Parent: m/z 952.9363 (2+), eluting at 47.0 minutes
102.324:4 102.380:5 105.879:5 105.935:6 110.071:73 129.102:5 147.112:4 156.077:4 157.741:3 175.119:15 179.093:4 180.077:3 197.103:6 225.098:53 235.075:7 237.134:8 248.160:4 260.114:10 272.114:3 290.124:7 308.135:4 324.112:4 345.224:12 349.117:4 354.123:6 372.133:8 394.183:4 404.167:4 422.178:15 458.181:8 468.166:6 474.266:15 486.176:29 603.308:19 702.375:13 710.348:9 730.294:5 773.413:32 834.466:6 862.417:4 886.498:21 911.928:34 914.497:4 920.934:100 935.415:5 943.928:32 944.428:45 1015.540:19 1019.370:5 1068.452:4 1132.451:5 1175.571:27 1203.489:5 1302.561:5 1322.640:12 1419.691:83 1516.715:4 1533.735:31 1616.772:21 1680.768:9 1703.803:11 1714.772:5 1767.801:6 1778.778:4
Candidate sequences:
* HSM(ox)NPFC(cam)EIAVEEAVR (very high)
Mods: oxidation on M3 and carbamidomethylation on C7
Chemical formula: C80H125N23O27S2
Mass error: +1.2 ppm
Cleavages seen: 14 of 15
Protein match: Electron transfer flavoprotein subunit beta (ETFB, P38117)
Protein positions: 36-51
Observed mass: 1903.858 Da
Annotation:
- 110.071: immonium H
- 175.119: y1
- 197.103: a2
- 225.098: b2
- 235.075: int SM(ox)
- 308.135: b3-CH4SO
- 345.224: y3
- 349.117: int SM(ox)N
- 354.123: b3-H2O
- 372.133: b3
- 422.178: b4-CH4SO
- 458.181: a4
- 468.166: b4-H2O
- 474.266: y4
- 486.176: b4
- 603.308: y5
- 702.375: y6
- 710.348: y12++
- 730.294: b6
- 773.413: y7
- 886.498: y8
- 920.934: precursor-CH4SO++
- 943.928: precursor-H2O++
- 944.428: precursor-NH3++
- 1015.540: y9
- 1019.370: b8
- 1068.452: b9-CH4SO
- 1132.451: b9
- 1175.571: y10
- 1203.489: b10
- 1302.561: b11
- 1322.640: y11
- 1419.691: y12
- 1516.715: y13-NH3
- 1533.735: y13
- 1616.772: y14-CH4SO
- 1680.768: y14
- 1703.803: y15-CH4SO
- 1767.801: y15

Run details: Sample organism: Homo sapiens. Experimental condition: material: right atrium biopsy; clinical group: mitral valve regurgitation; fraction: 4. The digest was prepared with trypsin. Instrument: Q Exactive; fragmentation: HCD.